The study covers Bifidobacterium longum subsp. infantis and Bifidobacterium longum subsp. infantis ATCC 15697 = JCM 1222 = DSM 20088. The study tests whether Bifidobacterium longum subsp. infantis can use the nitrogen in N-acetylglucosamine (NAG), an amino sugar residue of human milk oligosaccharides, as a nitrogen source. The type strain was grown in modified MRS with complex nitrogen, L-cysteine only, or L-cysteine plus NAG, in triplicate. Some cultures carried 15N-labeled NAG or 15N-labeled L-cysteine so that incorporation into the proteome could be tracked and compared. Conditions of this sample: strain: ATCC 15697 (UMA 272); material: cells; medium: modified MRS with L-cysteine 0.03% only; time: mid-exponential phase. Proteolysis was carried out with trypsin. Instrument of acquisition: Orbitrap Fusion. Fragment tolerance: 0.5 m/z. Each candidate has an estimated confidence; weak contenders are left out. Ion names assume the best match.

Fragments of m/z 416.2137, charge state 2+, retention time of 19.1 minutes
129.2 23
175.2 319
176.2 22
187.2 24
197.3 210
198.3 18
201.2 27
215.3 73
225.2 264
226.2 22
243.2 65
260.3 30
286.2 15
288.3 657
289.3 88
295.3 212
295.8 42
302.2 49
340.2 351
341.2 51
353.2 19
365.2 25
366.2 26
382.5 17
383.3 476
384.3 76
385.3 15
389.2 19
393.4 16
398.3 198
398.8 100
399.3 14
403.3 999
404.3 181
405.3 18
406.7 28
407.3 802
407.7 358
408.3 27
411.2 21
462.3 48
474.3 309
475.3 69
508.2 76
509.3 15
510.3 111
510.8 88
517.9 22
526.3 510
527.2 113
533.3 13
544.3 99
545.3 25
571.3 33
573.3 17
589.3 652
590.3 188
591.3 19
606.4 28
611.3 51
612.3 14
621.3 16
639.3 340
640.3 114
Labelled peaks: 175.2 = y_1 | 215.3 = a_2 | 225.2 = b_2-H2O | 243.2 = b_2 | 288.3 = y_2 | 295.3 = y_5(2+) | 340.2 = b_3-H2O | 403.3 = y_3 | 404.3 = y_3 iso1 | 407.3 = prec-H2O(2+) | 411.2 = b_4-H2O | 474.3 = y_4 | 475.3 = y_4 iso1 | 526.3 = b_5-H2O | 527.2 = b_5-H2O iso1 | 544.3 = b_5 | 545.3 = b_5 iso1 | 571.3 = y_5-H2O | 589.3 = y_5 | 590.3 = y_5 iso1
Plausible peptides:
- EIDADIR: confident
Mods: none; Molecular formula: C34H58N10O14; Calculated mass: 830.4134 Da; Explained intensity: 66%; Protein match: Small ribosomal subunit protein uS13 (rpsM, B7GNB6); Protein's organism: Bifidobacterium longum; Neutral mass: 830.413 Da; Stretches of unproven order: E1-I2